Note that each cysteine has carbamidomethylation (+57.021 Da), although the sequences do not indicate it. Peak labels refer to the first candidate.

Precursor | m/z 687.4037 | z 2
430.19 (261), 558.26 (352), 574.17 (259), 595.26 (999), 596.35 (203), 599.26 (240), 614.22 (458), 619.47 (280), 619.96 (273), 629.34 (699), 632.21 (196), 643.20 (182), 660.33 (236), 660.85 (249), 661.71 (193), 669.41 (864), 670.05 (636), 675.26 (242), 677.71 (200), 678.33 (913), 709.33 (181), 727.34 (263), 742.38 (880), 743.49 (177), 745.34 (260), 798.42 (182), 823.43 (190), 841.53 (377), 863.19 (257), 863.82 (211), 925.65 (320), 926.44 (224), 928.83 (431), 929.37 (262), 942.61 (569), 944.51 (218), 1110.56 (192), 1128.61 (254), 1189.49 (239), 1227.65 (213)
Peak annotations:
- 430.19: y4
- 558.26: y5 +Q
- 629.34: y6 +A
- 742.38: y7 +L
- 841.53: y8 +V
- 942.61: y9 +T
- 632.21: b7
- 745.34: b8 +L
- 944.51: b10 +AQ
- 1128.61: b12 +AI
- 1227.65: b13 +V
- 614.22: b7-H2O
- 727.34: b8-H2O
- 798.42: b9-H2O
- 1110.56: b12-H2O
- 678.33: precursor-H2O++
- 743.49: y7 iso1
Proposed peptide: GTTTATVLAQAIVK 99%
Modifications: none | Elemental formula: C60H108N16O20 | Calculated monoisotopic mass: 1372.7926 Da | Mass error: +0.2 ppm | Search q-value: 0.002 | Termini: one end was not made by the enzyme

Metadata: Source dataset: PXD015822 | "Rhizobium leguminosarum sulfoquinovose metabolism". Source species: Rhizobium cf. leguminosarum. Experimental condition: material: whole cell lysate; treatment: sulfoquinovose. Protease for the digest: trypsin. Recorded with CID fragmentation (instrument: LTQ Orbitrap Elite). Expect fragment mass errors of up to 0.5 m/z.